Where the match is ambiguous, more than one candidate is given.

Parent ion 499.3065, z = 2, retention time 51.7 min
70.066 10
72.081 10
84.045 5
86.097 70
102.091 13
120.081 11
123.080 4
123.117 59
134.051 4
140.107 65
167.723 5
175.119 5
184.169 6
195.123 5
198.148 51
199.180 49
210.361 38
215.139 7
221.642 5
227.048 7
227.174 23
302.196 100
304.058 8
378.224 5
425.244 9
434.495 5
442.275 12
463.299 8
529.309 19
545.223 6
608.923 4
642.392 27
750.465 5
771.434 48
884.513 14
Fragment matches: 70.066 [immonium P]; 84.045 [immonium E-H2O]; 86.097 [immonium L/I]; 175.119 [y1]; 199.180 [a2]; 221.642 [y4^2]; 227.174 [b2]; 442.275 [y4]; 529.309 [y5]; 642.392 [y6]; 771.434 [y7]; 884.513 [y8]
Call: ILELSPGLR (prob. 99%)
PTMs: none
Elemental formula: C45H80N12O13
Theoretical neutral mass: 996.5968 Da
Explained intensity: 40%
Bonds covered: 6 of 8
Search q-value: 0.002
Protein: Alanine--tRNA ligase (TGME49_219540, S8EMZ1)
Position in protein: 532-540
Protein's organism: Toxoplasma gondii
Measured neutral mass: 996.598 Da
Order not fixed by the main ion series: P6-L8

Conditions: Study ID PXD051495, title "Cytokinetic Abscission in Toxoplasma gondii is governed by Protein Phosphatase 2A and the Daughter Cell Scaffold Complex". Taxonomy: Toxoplasma gondii. The study characterizes a predicted protein phosphatase 2A complex (PP2A-2) and Daughter Cell Scaffold proteins needed for cytokinetic abscission in Toxoplasma gondii tachyzoites. Co-immunoprecipitation of epitope-tagged PP2A-A2 (myc) and PP2A-C2 (Ty) from conditional knockdown strains, with the parental DiCre strain as control, was analysed by mass spectrometry to find interacting partners, in one biological replicate; the soluble input fraction was also analysed. The protease here was trypsin. Which instrument? Q Exactive HF.